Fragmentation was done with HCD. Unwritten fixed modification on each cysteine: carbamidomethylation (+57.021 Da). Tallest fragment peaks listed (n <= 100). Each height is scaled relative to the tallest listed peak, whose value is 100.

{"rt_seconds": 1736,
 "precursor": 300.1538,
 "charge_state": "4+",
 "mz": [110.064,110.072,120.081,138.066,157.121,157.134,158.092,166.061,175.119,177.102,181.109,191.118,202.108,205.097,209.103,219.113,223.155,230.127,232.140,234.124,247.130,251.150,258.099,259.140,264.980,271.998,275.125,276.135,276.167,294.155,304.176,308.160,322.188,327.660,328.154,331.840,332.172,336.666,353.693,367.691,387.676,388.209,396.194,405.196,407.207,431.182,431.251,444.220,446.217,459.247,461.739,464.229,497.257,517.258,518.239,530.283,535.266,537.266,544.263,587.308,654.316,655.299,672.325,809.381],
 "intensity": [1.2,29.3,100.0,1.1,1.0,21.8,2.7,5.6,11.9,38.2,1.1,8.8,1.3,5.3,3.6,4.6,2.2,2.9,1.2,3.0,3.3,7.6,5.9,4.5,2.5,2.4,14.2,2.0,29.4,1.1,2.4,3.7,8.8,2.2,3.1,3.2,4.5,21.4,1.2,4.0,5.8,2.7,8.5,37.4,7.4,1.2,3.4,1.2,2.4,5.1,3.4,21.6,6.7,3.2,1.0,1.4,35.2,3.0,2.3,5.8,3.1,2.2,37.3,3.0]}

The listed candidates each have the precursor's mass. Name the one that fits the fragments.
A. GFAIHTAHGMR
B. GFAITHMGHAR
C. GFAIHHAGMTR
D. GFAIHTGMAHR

Candidate C, GFAIHHAGMTR. Matched b and y ions per candidate: 11 for A, 9 for B, 17 for C and 11 for D.

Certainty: very high
Annotated peaks: y1 at 175.119; y2 at 276.167; y3 at 407.207; y4 at 464.229; y5 at 535.266; y6 at 672.325; y6++ at 336.666; y7 at 809.381; y7++ at 405.196; y8++ at 461.739; y8+++ at 308.160; y9++ at 497.257; y9+++ at 331.840; b2 at 205.097; b3 at 276.135; b6++ at 332.172; b7++ at 367.691; y1-NH3 at 158.092; y2-NH3 at 259.140; y4-H2O at 446.217; y5-H2O at 517.258; y5-NH3 at 518.239; y6-H2O at 654.316; y6-NH3 at 655.299; y6-H2O++ at 327.660; y6-NH3++ at 328.154; a2 at 177.102; HA-CO internal at 181.109; FA-CO internal at 191.118; HA internal at 209.103; FA internal at 219.113; IH-CO internal at 223.155; HH-CO internal at 247.130; IH internal at 251.150; HH internal at 275.125; AIH internal at 322.188; IHH internal at 388.209; AIHH internal at 459.247; Imm-H at 110.072; Imm-F at 120.081